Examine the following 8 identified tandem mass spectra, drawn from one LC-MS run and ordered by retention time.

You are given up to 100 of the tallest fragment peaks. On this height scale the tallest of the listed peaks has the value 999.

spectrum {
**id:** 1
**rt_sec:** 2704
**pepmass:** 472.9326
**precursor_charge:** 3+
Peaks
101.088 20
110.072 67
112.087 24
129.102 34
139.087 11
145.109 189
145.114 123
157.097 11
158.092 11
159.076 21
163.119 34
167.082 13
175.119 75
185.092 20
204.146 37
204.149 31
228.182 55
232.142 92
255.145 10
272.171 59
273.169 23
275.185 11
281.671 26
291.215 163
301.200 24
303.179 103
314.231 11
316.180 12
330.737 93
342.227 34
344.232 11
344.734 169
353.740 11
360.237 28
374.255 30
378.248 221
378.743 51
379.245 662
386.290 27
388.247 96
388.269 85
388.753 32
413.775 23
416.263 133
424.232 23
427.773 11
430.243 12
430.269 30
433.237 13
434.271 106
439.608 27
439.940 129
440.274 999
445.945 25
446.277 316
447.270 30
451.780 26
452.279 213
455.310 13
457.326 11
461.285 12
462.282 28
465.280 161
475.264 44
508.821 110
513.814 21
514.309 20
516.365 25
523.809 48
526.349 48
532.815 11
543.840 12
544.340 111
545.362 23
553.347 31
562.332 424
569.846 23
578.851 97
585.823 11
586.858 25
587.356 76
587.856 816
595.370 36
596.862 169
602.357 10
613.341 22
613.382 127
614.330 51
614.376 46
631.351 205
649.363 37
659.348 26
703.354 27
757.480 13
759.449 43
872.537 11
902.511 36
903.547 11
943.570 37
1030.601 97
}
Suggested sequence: (itraq4)-SALK(itraq4)S(ph)PSSK(itraq4) (prob. 0.99)
Theoretical neutral mass: 1415.7751 Da | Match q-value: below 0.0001 | From protein: Synphilin-1 (Sncaip, Q99ME3) | Protein positions: 795-803
Matched peaks: 145.109 is tag ion, 157.097 is int PS-CO, 167.082 is int PS-H2O, 185.092 is int PS, 204.146 is a1, 232.142 is b1, 275.185 is a2, 281.671 is y4^2, 291.215 is y1, 303.179 is b2, 316.180 is y5-H3PO4^2, 344.734 is b4^2, 360.237 is y2-H2O, 378.248 is y2, 379.245 is b5-H3PO4^2, 386.290 is int LK(itraq4), 388.269 is a3, 416.263 is b3, 427.773 is b6-H3PO4^2, 440.274 is precursor-H3PO4^3, 447.270 is y3-H2O, 452.279 is y6-H3PO4^2, 457.326 is int ALK(itraq4), 465.280 is y3, 508.821 is y7-H3PO4^2, 544.340 is y8-H3PO4^2, 562.332 is y4, 631.351 is y5-H3PO4, 757.480 is b5-H3PO4, 903.547 is y6-H3PO4

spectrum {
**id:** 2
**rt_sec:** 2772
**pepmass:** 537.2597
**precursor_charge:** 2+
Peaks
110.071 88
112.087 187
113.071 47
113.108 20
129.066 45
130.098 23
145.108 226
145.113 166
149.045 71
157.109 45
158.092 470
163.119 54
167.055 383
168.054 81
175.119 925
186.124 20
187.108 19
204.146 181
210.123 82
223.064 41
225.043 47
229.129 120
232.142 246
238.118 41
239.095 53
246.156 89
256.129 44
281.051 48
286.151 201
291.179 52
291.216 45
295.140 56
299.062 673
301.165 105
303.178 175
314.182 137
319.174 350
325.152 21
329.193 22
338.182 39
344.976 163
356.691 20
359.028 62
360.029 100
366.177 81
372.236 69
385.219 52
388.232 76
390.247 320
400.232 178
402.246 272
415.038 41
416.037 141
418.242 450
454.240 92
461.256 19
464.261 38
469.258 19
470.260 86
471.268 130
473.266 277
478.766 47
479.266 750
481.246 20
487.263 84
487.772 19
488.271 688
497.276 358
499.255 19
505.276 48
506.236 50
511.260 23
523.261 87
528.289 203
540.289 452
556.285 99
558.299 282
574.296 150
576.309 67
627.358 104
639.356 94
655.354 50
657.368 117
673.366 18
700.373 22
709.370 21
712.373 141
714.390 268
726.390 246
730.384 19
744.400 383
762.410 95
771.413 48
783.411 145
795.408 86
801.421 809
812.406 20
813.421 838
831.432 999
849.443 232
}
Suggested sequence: (itraq4)-SSVSS(ph)VGAR (prob. 0.99)
Theoretical neutral mass: 1072.5036 Da | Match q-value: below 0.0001 | From protein: FERM domain-containing protein 8 (Frmd8, Q3UFK8) | Protein positions: 20-28
Matched peaks: 112.087 is immonium R-NH3, 129.066 is int GA, 145.108 is tag ion, 157.109 is y1-H2O, 158.092 is y1-NH3, 175.119 is y1, 187.108 is int SV, 204.146 is a1, 229.129 is y2-NH3, 232.142 is b1, 246.156 is y2, 286.151 is y3-NH3, 291.179 is a2, 301.165 is b2-H2O, 303.178 is y3, 319.174 is b2, 385.219 is y4-NH3, 390.247 is a3, 400.232 is b3-H2O, 402.246 is y4, 418.242 is b3, 471.268 is y5-H3PO4, 487.263 is b4-H2O, 488.271 is precursor-H3PO4^2, 505.276 is b4, 558.299 is y6-H3PO4, 574.296 is b5-H3PO4, 657.368 is y7-H3PO4, 673.366 is b6-H3PO4, 730.384 is b7-H3PO4, 744.400 is y8-H3PO4, 801.421 is b8-H3PO4

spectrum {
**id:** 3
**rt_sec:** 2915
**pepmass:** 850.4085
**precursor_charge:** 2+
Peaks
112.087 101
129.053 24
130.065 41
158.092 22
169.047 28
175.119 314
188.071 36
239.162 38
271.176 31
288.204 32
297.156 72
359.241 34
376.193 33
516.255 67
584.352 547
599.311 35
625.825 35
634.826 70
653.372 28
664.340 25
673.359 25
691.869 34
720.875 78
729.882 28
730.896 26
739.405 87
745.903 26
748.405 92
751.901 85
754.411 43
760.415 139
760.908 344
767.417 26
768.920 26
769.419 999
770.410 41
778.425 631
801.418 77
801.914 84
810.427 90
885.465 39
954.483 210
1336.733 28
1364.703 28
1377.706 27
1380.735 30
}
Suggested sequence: (itraq4)-GSSM(ox)GVRNS(ph)PQALR (prob. 0.99)
Theoretical neutral mass: 1698.7995 Da | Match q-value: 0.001 | From protein: Serine/threonine-protein kinase TAO1 (Taok1, Q5F2E8) | Protein positions: 957-970
Matched peaks: 112.087 is immonium R-NH3, 158.092 is y1-NH3, 175.119 is y1, 271.176 is y2-NH3, 288.204 is y2, 297.156 is int PQA, 359.241 is y3, 376.193 is b3, 516.255 is b5-CH4SO, 584.352 is y5, 653.372 is y6-H3PO4, 767.417 is y7-H3PO4, 801.418 is precursor-H3PO4^2, 801.914 is precursor-H3PO4^2 isotope, 885.465 is b8-CH4SO

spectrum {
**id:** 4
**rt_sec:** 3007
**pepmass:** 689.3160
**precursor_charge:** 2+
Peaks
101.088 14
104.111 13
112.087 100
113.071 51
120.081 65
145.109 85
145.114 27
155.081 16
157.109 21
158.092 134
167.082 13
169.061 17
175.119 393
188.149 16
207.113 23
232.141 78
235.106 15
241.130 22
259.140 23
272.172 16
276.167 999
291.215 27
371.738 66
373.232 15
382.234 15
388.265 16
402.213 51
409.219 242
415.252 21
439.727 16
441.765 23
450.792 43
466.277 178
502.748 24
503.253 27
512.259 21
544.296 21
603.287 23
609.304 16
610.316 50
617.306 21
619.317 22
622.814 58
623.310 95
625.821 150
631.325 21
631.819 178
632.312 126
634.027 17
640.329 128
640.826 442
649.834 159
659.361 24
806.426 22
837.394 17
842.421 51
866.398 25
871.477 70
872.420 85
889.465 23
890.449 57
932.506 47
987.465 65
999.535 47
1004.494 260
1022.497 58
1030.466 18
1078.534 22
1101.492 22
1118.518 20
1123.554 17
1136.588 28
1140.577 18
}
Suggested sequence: (itraq4)-AGETRFT(ph)DTR (prob. 0.99)
Theoretical neutral mass: 1376.6207 Da | From protein: Elongation factor 2 (Eef2, P58252) | Protein positions: 51-60
Matched peaks: 112.087 is immonium R-NH3, 120.081 is immonium F, 145.109 is tag ion, 157.109 is y1-H2O, 158.092 is y1-NH3, 175.119 is y1, 188.149 is a1, 259.140 is y2-NH3, 276.167 is y2, 402.213 is b3, 439.727 is y7-H3PO4^2, 502.748 is b8-H3PO4^2, 503.253 is b4, 640.329 is precursor-H3PO4^2, 659.361 is b5, 806.426 is b6, 889.465 is b7-H3PO4, 1004.494 is b8-H3PO4

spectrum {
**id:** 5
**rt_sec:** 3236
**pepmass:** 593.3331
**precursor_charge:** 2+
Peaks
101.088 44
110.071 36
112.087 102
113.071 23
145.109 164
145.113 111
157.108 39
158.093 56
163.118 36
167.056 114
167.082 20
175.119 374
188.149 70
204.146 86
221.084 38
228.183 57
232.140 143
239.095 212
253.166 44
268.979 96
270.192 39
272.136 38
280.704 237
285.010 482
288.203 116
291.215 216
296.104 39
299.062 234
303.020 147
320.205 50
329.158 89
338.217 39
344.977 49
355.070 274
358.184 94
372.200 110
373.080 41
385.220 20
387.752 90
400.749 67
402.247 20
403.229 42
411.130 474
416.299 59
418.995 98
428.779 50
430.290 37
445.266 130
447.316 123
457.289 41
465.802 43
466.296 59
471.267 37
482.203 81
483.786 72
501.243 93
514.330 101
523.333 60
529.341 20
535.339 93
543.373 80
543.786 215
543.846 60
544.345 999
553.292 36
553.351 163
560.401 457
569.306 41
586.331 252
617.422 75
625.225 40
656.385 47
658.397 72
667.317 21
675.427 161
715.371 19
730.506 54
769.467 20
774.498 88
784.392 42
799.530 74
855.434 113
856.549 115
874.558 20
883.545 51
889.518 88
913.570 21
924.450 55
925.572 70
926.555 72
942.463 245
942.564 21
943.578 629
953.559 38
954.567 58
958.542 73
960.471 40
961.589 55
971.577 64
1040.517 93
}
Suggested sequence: (itraq4)-SGS(ph)LGK(itraq4)IR (prob. 0.99)
Theoretical neutral mass: 1184.6522 Da | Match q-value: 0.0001 | From protein: Kinesin light chain 4 (Klc4, Q9DBS5) | Protein positions: 552-559
Matched peaks: 112.087 is immonium R-NH3, 145.109 is tag ion, 157.108 is y1-H2O, 158.093 is y1-NH3, 175.119 is y1, 204.146 is a1, 232.140 is b1, 270.192 is y2-H2O, 288.203 is y2, 358.184 is b3-H3PO4, 400.749 is b6-H3PO4^2, 428.779 is y7-H3PO4^2, 457.289 is b7-H3PO4^2, 471.267 is b4-H3PO4, 543.373 is y3-NH3, 544.345 is precursor-H3PO4^2, 560.401 is y3, 617.422 is y4, 730.506 is y5, 799.530 is y6-H3PO4, 856.549 is y7-H3PO4, 913.570 is b7-H3PO4

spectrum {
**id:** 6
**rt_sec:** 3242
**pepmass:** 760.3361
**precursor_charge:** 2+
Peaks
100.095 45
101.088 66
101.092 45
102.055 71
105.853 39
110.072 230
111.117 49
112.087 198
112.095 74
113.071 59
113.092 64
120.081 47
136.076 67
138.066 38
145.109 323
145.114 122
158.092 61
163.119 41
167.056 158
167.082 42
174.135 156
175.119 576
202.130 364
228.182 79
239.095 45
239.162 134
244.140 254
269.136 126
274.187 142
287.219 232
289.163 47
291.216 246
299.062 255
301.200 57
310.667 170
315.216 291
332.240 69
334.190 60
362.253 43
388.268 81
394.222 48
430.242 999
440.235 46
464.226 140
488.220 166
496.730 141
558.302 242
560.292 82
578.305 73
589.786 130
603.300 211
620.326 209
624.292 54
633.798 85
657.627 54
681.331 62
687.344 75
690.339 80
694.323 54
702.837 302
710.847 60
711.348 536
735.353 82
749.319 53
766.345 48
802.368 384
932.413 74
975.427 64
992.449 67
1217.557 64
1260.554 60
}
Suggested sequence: (itraq4)-GLDQEDYGRS(ph)R (prob. 0.99)
Theoretical neutral mass: 1518.6586 Da | From protein: Tight junction protein 2 (Tjp2, Q9Z0U1) | Protein positions: 177-187
Matched peaks: 102.055 is immonium E, 112.087 is immonium R-NH3, 136.076 is immonium Y, 145.109 is tag ion, 158.092 is y1-NH3, 174.135 is a1, 175.119 is y1, 202.130 is b1, 244.140 is y2-H3PO4, 287.219 is a2, 310.667 is y5-H3PO4^2, 315.216 is b2, 430.242 is b3, 496.730 is y8-H3PO4^2, 558.302 is b4, 589.786 is b9^2, 620.326 is y5-H3PO4, 624.292 is b10-H3PO4^2, 687.344 is b5, 711.348 is precursor-H3PO4^2, 735.353 is y6-H3PO4, 802.368 is b6, 992.449 is y8-H3PO4

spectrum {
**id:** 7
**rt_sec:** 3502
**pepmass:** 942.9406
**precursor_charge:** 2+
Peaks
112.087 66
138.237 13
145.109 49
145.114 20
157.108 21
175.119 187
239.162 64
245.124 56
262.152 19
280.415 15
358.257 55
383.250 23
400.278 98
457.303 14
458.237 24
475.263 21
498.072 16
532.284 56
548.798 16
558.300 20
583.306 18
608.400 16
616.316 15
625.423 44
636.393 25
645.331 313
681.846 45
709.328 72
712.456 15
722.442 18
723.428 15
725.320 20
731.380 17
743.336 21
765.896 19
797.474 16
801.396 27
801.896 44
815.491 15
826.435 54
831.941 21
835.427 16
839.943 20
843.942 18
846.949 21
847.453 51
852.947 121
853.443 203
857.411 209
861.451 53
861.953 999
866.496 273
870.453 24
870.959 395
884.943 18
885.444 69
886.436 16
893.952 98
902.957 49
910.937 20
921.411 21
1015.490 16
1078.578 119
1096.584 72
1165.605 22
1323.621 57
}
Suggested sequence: (itraq4)-VRGPVSGS(ph)PDSM(ox)NVSR (prob. 0.98)
Theoretical neutral mass: 1883.8683 Da | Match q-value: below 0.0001 | From protein: Inhibitor of nuclear factor kappa-B kinase subunit beta (Ikbkb, O88351) | Protein positions: 665-680
Matched peaks: 112.087 is immonium R-NH3, 145.109 is tag ion, 157.108 is y1-H2O, 175.119 is y1, 245.124 is y2-NH3, 262.152 is y2, 383.250 is b2-NH3, 400.278 is b2, 457.303 is b3, 458.237 is y4-NH3, 475.263 is y4, 558.300 is y5-CH4SO, 583.306 is b11-H3PO4^2, 636.393 is b5-NH3, 645.331 is y6-CH4SO, 709.328 is y6, 722.442 is b6-H2O, 723.428 is b6-NH3, 797.474 is b7, 857.411 is y8-CH4SO, 866.496 is b8-H3PO4, 893.952 is precursor-H3PO4^2, 921.411 is y8, 1078.578 is b10-H3PO4, 1165.605 is b11-H3PO4

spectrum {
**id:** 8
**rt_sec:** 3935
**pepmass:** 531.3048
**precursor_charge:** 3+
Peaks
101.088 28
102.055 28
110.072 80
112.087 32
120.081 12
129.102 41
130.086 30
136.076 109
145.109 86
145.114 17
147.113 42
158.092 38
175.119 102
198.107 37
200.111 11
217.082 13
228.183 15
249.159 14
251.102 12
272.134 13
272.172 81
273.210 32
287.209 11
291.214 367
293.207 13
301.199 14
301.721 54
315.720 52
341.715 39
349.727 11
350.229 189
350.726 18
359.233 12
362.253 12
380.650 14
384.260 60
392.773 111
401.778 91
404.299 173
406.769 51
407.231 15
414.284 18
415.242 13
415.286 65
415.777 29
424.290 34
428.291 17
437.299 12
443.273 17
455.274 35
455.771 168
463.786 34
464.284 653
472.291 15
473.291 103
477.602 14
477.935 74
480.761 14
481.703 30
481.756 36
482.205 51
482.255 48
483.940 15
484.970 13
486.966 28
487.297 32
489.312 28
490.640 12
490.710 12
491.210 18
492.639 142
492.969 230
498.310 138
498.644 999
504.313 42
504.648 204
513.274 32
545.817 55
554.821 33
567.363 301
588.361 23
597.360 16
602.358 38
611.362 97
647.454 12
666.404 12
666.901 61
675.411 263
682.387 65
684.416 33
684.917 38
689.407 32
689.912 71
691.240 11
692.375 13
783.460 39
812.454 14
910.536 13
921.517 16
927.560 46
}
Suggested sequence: (itraq4)-RK(itraq4)GS(ph)LDYLK(itraq4) (prob. 0.99)
Theoretical neutral mass: 1590.8860 Da | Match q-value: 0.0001 | From protein: Leucine zipper protein 1 (Luzp1, Q8R4U7) | Protein positions: 258-266
Matched peaks: 112.087 is immonium R-NH3, 136.076 is immonium Y, 145.109 is tag ion, 273.210 is a1, 287.209 is b2^2, 291.214 is y1, 315.720 is b3^2, 350.229 is b4-H3PO4^2, 404.299 is y2, 406.769 is b5-H3PO4^2, 464.284 is b6-H3PO4^2, 498.644 is precursor-H3PO4^3, 513.274 is b6^2, 545.817 is b7-H3PO4^2, 567.363 is y3, 597.360 is y8-H3PO4^2, 602.358 is b8-H3PO4^2, 682.387 is y4, 921.517 is y7-H3PO4, 927.560 is b6-H3PO4

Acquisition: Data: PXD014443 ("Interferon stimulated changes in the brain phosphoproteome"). The material is from Mus musculus. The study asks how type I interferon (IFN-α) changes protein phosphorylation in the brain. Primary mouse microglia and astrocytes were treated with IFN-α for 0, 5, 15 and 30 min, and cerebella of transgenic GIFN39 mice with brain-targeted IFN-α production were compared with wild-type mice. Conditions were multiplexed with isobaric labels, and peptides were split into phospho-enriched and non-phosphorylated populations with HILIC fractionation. Conditions of this sample: material: primary astrocytes; extract: singly phosphorylated peptides; fraction: 2. Proteins were cut into peptides with trypsin. MS instrument: Q Exactive.